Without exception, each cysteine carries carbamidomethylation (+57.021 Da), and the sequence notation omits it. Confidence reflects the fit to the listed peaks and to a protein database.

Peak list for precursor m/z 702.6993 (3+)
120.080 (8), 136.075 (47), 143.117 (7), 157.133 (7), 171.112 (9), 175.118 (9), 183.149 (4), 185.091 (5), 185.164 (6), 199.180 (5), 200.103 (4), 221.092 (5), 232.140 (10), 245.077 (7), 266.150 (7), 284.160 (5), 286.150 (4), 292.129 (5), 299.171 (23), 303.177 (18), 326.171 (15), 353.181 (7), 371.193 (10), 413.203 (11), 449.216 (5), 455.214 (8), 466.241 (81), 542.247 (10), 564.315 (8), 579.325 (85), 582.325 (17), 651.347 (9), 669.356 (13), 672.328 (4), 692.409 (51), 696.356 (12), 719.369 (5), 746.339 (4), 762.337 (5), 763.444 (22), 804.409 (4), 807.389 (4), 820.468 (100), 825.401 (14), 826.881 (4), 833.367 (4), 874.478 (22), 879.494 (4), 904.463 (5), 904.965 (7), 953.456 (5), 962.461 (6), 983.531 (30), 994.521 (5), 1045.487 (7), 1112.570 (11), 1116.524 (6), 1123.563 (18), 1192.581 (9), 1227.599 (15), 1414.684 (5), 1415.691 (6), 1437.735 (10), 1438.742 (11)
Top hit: VAQPSVSPLDEYGALIYAGR
ID confidence: confident
Other contenders: none close
Modified residues: none; Molecular formula: C95H148N24O30; Monoisotopic mass: 2105.0793 Da; Cleavages seen: 15 of 19; Protein match: Inactive ATP-dependent zinc metalloprotease FTSHI 4 (KIW84_051984, A0A9D4WMH4); Protein's organism: Pisum sativum; Residues whose order the peaks leave open: V1-A2, P4-V6, P8-L9
Ion assignments: 136.075: immonium Y, 143.117: a(2), 171.112: b(2), 175.118: y(1), 185.091: int. PS, 200.103: int. AQ, 221.092: int. YG, 232.140: y(2), 245.077: int. DE, 266.150: int. PSV-H2O, 284.160: int. PSV, 286.150: y(3)-NH3, 292.129: int. YGA, 299.171: b(3), 303.177: y(3), 326.171: int. PLD, 371.193: int. PSVS, 413.203: int. SPLD, 449.216: y(4)-NH3, 455.214: int. PLDE, 466.241: y(4), 564.315: b(6)-H2O, 579.325: y(5), 582.325: b(6), 651.347: b(7)-H2O, 669.356: b(7), 692.409: y(6), 719.369: y(13)++, 763.444: y(7), 820.468: y(8), 879.494: b(9), 904.463: y(17)++, 904.965: y(17)++ 13C, 983.531: y(9), 994.521: b(10), 1112.570: y(10), 1123.563: b(11), 1227.599: y(11), 1414.684: b(14), 1415.691: b(14) 13C, 1437.735: y(13), 1438.742: y(13) 13C

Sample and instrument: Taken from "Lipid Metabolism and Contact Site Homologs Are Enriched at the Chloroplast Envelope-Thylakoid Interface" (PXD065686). Derived from Lathyrus oleraceus. The digest was prepared with trypsin. For these measurements the instrument was Orbitrap Eclipse.